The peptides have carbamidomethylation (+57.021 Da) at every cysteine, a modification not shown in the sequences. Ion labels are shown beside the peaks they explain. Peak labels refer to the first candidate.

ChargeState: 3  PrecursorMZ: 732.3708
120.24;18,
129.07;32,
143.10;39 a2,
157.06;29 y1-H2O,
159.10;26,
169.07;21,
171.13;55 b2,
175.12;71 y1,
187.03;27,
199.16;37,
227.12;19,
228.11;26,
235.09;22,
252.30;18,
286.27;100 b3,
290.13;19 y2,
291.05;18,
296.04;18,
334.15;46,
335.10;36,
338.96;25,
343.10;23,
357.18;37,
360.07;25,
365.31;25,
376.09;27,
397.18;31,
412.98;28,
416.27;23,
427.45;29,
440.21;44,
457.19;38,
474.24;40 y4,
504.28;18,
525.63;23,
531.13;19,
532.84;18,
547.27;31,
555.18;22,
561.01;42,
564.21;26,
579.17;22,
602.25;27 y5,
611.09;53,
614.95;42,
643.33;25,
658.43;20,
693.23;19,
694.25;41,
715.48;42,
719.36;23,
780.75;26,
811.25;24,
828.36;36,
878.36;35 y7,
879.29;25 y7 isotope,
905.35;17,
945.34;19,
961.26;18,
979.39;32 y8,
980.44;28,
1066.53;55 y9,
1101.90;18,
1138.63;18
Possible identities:
- GLDVAFDAVGLASTFEQALDR, 98%
Modifications: none
Elemental formula: C97H151N25O33
Monoisotopic mass: 2194.0906 Da
Cleavages seen: 9 of 20
Protein: Dehydrogenase (MSMEG_5287, A0R2Z4)
Residues: 236-256
Observed mass: 2194.091 Da
Order not shown by the fragments: G1-L2, V4-A12, F15-E16, A18-L19

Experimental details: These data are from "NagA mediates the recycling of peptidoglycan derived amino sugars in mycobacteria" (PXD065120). Sample species: Mycolicibacterium smegmatis. Digestion of the proteins employed trypsin. Which instrument? Orbitrap Fusion. The fragment scans are low resolution (about ±0.5 m/z).